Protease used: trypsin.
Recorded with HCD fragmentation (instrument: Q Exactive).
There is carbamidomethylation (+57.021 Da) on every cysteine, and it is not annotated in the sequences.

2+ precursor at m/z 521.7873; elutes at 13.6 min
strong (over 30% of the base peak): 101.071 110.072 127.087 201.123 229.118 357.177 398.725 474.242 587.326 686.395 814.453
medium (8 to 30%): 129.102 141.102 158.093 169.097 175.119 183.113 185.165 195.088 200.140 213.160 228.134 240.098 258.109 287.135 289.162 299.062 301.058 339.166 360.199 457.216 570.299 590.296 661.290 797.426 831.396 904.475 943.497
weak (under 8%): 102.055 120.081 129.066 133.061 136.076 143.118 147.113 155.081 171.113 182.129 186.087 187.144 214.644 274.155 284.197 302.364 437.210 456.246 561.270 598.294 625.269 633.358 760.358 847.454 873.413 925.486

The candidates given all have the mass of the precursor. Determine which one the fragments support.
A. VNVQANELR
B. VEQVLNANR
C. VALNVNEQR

Option B. b and y ions with a match: 2 for A, 11 for B and 4 for C.

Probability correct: 0.99
Marked peaks: 587.326 [y5]; 814.453 [y7]; 686.395 [y6]; 201.123 [a2]; 474.242 [y4]; 229.118 [b2]; 357.177 [b3]; 101.071 [Imm-Q]; 175.119 [y1]; 185.165 [int. VL-CO]; 360.199 [y3]; 797.426 [y7-NH3]; 213.160 [int. VL]; 240.098 [int. EQ-H2O]; 200.140 [int. QV-CO]; 339.166 [b3-H2O]; 228.134 [int. QV]; 943.497 [y8]; 457.216 [y4-NH3]; 258.109 [int. EQ]; 289.162 [y2]; 158.093 [y1-NH3]; 570.299 [y5-NH3]; 102.055 [Imm-E]; 186.087 [int. NA]; 925.486 [y8-H2O]; 456.246 [b4]